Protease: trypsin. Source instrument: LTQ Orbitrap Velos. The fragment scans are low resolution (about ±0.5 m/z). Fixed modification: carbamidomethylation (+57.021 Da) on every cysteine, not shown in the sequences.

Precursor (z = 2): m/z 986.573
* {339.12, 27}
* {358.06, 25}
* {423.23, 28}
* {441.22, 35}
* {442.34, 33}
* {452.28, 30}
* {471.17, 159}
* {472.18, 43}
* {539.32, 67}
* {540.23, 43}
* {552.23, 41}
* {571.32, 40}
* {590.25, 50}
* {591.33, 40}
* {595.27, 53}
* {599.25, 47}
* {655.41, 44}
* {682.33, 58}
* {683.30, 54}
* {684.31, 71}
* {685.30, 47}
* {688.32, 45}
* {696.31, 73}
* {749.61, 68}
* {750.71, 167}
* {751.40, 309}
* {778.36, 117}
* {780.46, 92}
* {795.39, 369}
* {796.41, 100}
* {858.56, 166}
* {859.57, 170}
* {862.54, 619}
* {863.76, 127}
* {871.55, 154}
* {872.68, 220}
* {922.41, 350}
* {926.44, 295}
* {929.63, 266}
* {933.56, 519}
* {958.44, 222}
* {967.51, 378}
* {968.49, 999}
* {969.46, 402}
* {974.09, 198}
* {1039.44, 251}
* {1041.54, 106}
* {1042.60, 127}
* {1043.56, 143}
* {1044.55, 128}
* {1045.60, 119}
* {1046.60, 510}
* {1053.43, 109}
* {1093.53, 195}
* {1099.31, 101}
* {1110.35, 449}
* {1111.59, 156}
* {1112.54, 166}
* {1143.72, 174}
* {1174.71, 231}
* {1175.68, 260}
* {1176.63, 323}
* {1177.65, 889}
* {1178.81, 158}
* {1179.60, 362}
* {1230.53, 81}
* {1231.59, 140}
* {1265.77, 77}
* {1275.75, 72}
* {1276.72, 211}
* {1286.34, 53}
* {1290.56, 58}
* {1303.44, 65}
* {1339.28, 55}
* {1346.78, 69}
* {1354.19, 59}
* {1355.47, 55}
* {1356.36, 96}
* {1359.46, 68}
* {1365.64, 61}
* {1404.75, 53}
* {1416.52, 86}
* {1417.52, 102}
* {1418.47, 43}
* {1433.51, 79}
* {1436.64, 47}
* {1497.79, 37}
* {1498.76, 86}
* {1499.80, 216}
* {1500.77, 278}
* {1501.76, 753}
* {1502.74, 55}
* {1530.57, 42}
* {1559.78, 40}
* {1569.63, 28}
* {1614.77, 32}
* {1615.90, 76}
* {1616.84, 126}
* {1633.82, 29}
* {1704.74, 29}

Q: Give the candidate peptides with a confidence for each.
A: INQDPQVMLAPLISIALK[Label:13C(6)15N(2)] (0.99)

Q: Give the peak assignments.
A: 1177.65 = y11; 1501.76 = y14; 862.54 = y8; 933.56 = y9; 1046.60 = y10; 1110.35 = b10; 795.39 = b7; 751.40 = y14^2; 926.44 = b8; 1039.44 = b9; 1276.72 = y12; 1093.53 = b10-NH3; 471.17 = b4; 1178.81 = y11 M+1; 1616.84 = y15; 778.36 = b7-NH3; 796.41 = b7 M+1; 1615.90 = b15-H2O; 696.31 = b6; 539.32 = y5; 1404.75 = y13; 472.18 = b4 M+1; 452.28 = y4; 1704.74 = b16; 1633.82 = b15

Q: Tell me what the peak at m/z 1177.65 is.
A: mz=1177.65; ion=y11; description=the last 11 residues (MLAPLISIALK), charge 1+

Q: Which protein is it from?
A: Phosphoglucomutase-1 (PGM1, P36871), residues 528 to 545.